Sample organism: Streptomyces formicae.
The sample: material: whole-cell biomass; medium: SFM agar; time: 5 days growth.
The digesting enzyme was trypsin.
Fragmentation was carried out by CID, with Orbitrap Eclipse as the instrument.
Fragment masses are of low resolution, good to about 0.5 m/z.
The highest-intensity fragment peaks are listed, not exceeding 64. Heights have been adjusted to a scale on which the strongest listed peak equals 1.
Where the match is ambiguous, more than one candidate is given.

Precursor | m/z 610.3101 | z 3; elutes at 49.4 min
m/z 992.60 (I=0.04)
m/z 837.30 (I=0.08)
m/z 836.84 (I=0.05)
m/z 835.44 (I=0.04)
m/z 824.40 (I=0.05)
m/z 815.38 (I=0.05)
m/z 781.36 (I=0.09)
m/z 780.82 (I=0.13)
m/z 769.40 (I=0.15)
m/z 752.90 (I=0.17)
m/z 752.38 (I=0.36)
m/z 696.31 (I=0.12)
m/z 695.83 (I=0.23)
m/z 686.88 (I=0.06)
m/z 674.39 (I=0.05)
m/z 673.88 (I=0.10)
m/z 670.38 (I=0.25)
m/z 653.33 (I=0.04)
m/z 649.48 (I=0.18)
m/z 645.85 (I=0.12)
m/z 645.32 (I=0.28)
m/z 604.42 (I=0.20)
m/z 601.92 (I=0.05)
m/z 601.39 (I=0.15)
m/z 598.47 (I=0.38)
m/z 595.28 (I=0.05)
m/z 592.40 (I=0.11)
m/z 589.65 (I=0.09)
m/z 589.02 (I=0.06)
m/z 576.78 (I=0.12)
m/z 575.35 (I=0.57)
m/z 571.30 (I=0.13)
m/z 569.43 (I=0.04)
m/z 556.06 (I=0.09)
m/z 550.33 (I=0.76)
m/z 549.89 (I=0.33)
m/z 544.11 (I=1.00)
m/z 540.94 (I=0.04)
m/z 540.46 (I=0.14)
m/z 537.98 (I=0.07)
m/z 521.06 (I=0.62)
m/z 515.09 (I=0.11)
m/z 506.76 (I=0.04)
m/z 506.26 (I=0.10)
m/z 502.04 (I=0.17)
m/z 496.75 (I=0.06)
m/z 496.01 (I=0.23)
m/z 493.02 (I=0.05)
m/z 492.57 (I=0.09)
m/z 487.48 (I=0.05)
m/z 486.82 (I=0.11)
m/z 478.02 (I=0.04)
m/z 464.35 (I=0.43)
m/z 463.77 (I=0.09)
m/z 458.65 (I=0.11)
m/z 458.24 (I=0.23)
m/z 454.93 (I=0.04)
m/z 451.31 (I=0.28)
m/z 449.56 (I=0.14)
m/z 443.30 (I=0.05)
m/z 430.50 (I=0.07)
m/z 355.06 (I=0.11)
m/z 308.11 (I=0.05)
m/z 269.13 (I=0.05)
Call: [TMTpro]-GTSGYRPEHTLGSY, 98%
Modifications: a TMTpro tag on the N-terminus; Error: +0.5 ppm; Intensity explained: 30%; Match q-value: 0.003; Organism: Streptomyces formicae; Precursor neutral mass: 1827.908 Da; Order not fixed by the main ion series: G1-S3, G4-R6, P7-E8
Fragment assignments: 269.13: y2 | 308.11: y3-H2O | 463.77: b6^2 | 521.06: b12^3 | 540.46: y5 | 550.33: b3 | 576.78: b8^2 | 604.42: prec-H2O^3 | 645.32: b9^2 | 695.83: b10^2 | 752.38: b11^2 | 780.82: b12^2 | 824.40: b13^2